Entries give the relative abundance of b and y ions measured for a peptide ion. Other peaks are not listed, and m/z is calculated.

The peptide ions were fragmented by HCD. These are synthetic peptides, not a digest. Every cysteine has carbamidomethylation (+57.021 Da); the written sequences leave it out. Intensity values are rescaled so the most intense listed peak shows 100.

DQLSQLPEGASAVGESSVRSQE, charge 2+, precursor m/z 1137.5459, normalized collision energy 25
244.09	23	b2
357.18	23	b3
444.21	17	b4
519.25	20	y4
572.27	27	b5
618.32	3	y5
685.35	100	b6
705.35	3	y6
792.38	17	y7
795.37	27	y16++
851.92	13	y17++
911.45	3	b8
915.95	3	y18++
921.43	3	y8
956.47	3	b19++
959.46	20	y19++
978.45	50	y9
1016.00	10	y20++
1039.51	10	b10
1064.02	7	b21++
1077.52	13	y10
1080.03	7	y21++
1148.55	10	y11
1197.57	3	b12
1235.59	13	y12
1296.64	10	b13
1306.62	3	y13
1363.64	10	y14
1589.74	27	y16

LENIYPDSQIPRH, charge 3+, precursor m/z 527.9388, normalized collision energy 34
156.08	20	y1
205.12	5	y3++
243.13	51	b2
312.18	4	y2
357.18	52	b3
369.21	5	y6++
409.23	100	y3
426.72	3	y7++
470.26	8	b4
475.25	66	y8++
522.31	23	y4
556.78	29	y9++
633.32	5	b5
650.37	9	y5
737.41	32	y6
852.43	20	y7
949.48	67	y8
1112.55	14	y9

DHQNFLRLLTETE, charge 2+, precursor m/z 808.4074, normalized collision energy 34
148.06	15	y1
249.11	30	y2
253.09	100	b2
378.15	3	y3
381.15	23	b3
456.23	12	b7++
479.20	3	y4
495.19	6	b4
512.77	21	b8++
569.31	11	b9++
618.34	1	y10++
619.84	10	b10++
642.26	7	b5
684.36	13	b11++
734.88	7	b12++
750.89	8	y12++
755.35	3	b6
861.47	8	y7
911.45	5	b7
974.55	9	y8
1024.53	4	b8
1121.62	8	y9
1137.62	9	b9
1235.66	17	y10
1238.66	3	b10
1363.72	14	y11
1367.71	2	b11

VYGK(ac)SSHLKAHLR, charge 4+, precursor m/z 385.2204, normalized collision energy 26
175.12	5	y1
248.65	3	y4++
263.14	3	b2
288.20	3	y2
312.70	3	y5++
369.24	5	y6++
406.91	15	y10+++
425.26	6	y3
425.91	40	y11+++
437.77	13	y7++
455.25	6	b12+++
480.27	44	y12+++
481.29	14	y8++
496.30	17	y4
524.80	100	y9++
609.86	23	y10++
624.39	19	y5
638.37	82	y11++
737.48	8	y6
1048.60	2	y9

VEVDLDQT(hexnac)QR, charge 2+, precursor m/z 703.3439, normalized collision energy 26
175.12	7	y1
229.12	100	b2
303.18	6	y2
328.19	18	b3
443.21	16	b4
556.30	6	b5
607.30	5	y3
671.32	3	b6
735.36	8	y4
799.38	1	b7
850.39	19	y5
963.47	10	y6
1078.50	29	y7
1177.57	29	y8

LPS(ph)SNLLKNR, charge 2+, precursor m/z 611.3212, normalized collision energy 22
175.12	4	y1
211.14	5	b2
289.16	7	y2
378.14	6	b3
417.26	9	y3
422.75	4	y7++
506.25	100	y8++
530.34	6	y4
554.78	33	y9++
579.22	2	b5
643.42	3	y5
692.30	3	b6
757.47	4	y6
805.39	3	b7
844.50	11	y7
933.48	5	b8
1011.50	6	y8

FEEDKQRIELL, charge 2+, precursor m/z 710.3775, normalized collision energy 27
132.10	4	y1
245.19	13	y2
277.12	39	b2
374.23	2	y3
406.16	9	b3
450.29	5	y7++
467.22	8	b7++
487.31	2	y4
507.80	8	y8++
521.19	15	b4
523.77	11	b8++
572.32	36	y9++
588.29	91	b9++
636.84	22	y10++
643.41	15	y5
644.83	100	b10++
649.28	4	b5
771.47	29	y6
777.34	6	b6
899.57	20	y7
933.44	7	b7
1014.59	21	y8
1046.53	11	b8
1143.64	29	y9
1175.57	14	b9
1272.68	2	y10
1288.65	2	b10

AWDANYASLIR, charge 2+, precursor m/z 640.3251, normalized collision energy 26
175.12	11	y1
258.12	60	b2
288.20	7	y2
373.15	41	b3
401.29	6	y3
444.19	9	b4
488.32	21	y4
558.23	4	b5
559.36	49	y5
604.81	7	y10++
721.29	5	b6
722.42	30	y6
792.33	1	b7
836.46	38	y7
907.50	36	y8
1022.53	100	y9

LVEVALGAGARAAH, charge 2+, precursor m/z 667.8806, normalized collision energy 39
156.08	42	y1
213.16	100	b2
227.11	9	y2
298.15	8	y3
327.18	1	y7++
342.20	68	b3
355.69	4	y8++
412.23	5	y9++
441.27	11	b4
447.75	3	y10++
454.25	4	y4
512.31	5	b5
525.29	4	y5
582.31	19	y6
653.35	16	y7
710.37	89	y8
823.45	44	y9
894.49	55	y10
993.56	18	y11
1037.61	1	b11
1122.60	19	y12
1179.68	1	b13
1221.67	1	y13

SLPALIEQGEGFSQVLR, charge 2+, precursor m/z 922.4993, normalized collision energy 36
175.12	24	y1
201.12	9	b2
288.20	11	y2
298.18	12	b3
369.21	24	b4
387.27	8	y3
482.30	12	b5
515.33	6	y4
595.38	2	b6
602.36	17	y5
749.43	6	y6
806.45	44	y7
822.44	1	y15++
935.49	15	y8
992.52	74	y9
1120.57	55	y10
1249.62	100	y11
1362.70	62	y12
1475.79	18	y13
1546.82	9	y14
1643.88	8	y15

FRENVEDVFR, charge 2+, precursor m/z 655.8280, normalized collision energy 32
175.12	41	y1
304.18	9	b2
322.19	9	y2
421.26	77	y3
445.70	5	b7++
536.28	14	y4
582.29	5	y9++
665.33	14	y5
764.39	9	y6
775.37	14	b6
878.44	14	y7
890.40	100	b7
989.47	27	b8
1007.48	32	y8
1136.54	9	b9

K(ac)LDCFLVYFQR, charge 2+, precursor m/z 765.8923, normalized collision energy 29
175.12	16	y1
284.20	30	b2
303.18	9	y2
399.22	21	b3
450.25	22	y3
613.31	66	y4
712.38	42	y5
825.46	48	y6
972.53	30	y7
1132.56	30	y8
1247.59	100	y9
1360.67	19	y10

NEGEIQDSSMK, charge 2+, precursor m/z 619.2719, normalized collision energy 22
147.11	4	y1
244.09	61	b2
278.15	2	y2
301.11	7	b3
365.19	4	y3
430.16	29	b4
452.22	6	y4
497.73	1	y9++
543.24	11	b5
562.25	9	y10++
567.24	19	y5
671.30	3	b6
695.30	37	y6
786.33	3	b7
808.39	41	y7
873.36	1	b8
937.43	12	y8
994.45	100	y9
1091.43	1	b10

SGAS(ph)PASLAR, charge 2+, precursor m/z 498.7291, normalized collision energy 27
145.06	19	b2
175.12	10	y1
216.10	9	b3
246.16	7	y2
307.68	10	y6++
359.24	9	y3
383.10	10	b4
391.18	2	y7++
426.70	4	y8++
446.27	24	y4
455.21	6	y9++
517.31	23	y5
614.36	100	y6
781.36	15	y7
852.40	2	y8